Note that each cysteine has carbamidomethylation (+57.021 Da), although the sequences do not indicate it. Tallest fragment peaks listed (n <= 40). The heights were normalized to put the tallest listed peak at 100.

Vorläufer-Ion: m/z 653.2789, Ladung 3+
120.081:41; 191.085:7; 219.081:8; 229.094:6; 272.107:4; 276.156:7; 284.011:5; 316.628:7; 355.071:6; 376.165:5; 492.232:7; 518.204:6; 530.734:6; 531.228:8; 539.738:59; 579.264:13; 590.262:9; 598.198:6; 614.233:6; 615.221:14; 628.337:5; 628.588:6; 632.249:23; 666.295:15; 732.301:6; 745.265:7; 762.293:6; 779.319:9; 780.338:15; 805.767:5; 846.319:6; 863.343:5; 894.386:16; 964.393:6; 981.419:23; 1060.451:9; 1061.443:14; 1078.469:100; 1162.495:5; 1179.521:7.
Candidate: MSANNNFTPSNNSSSEEK
Confidence: almost certain, 99%
Could also be: none in contention
Modified residues: none
Elemental formula: C77H120N24O34S
Precursor error: +1.5 ppm
Share of listed intensity explained: 88%
Backbone bonds with an ion: 12 of 17
Protein: Cell growth regulator with RING finger domain protein 1 (CGRRF1, Q99675)
Order taken from the database: M1-S2, A3-N5, S15-E16, E17-K18
Peaks accounted for:
120.081:41 (immonium F); 191.085:7 (a2); 219.081:8 (b2); 229.094:6 (internal NN); 272.107:4 (b3-H2O); 276.156:7 (y2); 284.011:5 (n/a); 316.628:7 (n/a); 355.071:6 (n/a); 376.165:5 (internal NNF); 492.232:7 (y4); 518.204:6 (b5); 530.734:6 (y10-H2O²⁺); 531.228:8 (y10-NH3²⁺); 539.738:59 (y10²⁺); 579.264:13 (y5); 590.262:9 (y11²⁺); 598.198:6 (n/a); 614.233:6 (b6-H2O); 615.221:14 (b6-NH3); 628.337:5 (n/a); 628.588:6 (n/a); 632.249:23 (b6); 666.295:15 (y6); 732.301:6 (n/a); 745.265:7 (n/a); 762.293:6 (b7-NH3); 779.319:9 (b7); 780.338:15 (y7); 805.767:5 (n/a); 846.319:6 (n/a); 863.343:5 (b8-NH3); 894.386:16 (y8); 964.393:6 (y9-NH3); 981.419:23 (y9); 1060.451:9 (y10-H2O); 1061.443:14 (y10-NH3); 1078.469:100 (y10); 1162.495:5 (y11-NH3); 1179.521:7 (y11).

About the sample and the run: Species sampled: Homo sapiens. The spectra were recorded with HCD fragmentation.